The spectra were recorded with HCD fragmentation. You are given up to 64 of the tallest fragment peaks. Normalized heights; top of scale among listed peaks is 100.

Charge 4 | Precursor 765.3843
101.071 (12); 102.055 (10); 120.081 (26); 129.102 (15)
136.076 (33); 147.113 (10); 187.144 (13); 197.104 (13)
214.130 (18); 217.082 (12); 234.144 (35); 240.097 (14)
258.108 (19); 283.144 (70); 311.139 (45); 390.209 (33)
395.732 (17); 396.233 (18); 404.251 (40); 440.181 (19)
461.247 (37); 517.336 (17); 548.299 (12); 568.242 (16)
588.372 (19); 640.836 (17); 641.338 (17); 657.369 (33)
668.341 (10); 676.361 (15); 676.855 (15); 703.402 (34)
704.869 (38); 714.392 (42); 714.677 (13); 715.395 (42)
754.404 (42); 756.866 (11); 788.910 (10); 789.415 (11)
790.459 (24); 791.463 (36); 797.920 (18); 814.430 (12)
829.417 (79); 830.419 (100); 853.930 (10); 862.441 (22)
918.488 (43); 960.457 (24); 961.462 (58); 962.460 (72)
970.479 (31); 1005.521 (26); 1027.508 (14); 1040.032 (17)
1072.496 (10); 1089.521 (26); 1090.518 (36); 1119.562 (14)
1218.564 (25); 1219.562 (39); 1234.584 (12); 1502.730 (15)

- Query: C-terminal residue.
  Residue: lysine (K).

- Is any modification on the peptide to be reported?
  Negative.

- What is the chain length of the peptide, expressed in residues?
  Its length is 31 residues.

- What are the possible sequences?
  GRPGQTGKEALGQAGVSETDNSSQDALGLSK (high, 99%)

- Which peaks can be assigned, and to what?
  Q immonium	101.07
E immonium	102.06
y_1-H2O	129.10
y_1	147.11
b_2-NH3	197.10
b_2	214.13
y_2	234.14
y_4	404.25
y_5	517.34
b_11²⁺	548.30
y_6	588.37
b_13²⁺	640.84
b_13²⁺ M+1	641.34
b_14²⁺	676.36
y_7	703.40
b_15²⁺	704.87
b_16²⁺	754.40
b_17-H2O²⁺	788.91
b_17-H2O²⁺ M+1	789.42
b_17²⁺	797.92
y_8-NH3	814.43
b_18-NH3²⁺	853.93
b_18²⁺	862.44
y_9	918.49
b_20²⁺	970.48
y_10	1005.52
b_21²⁺	1027.51
y_11	1119.56
y_12	1234.58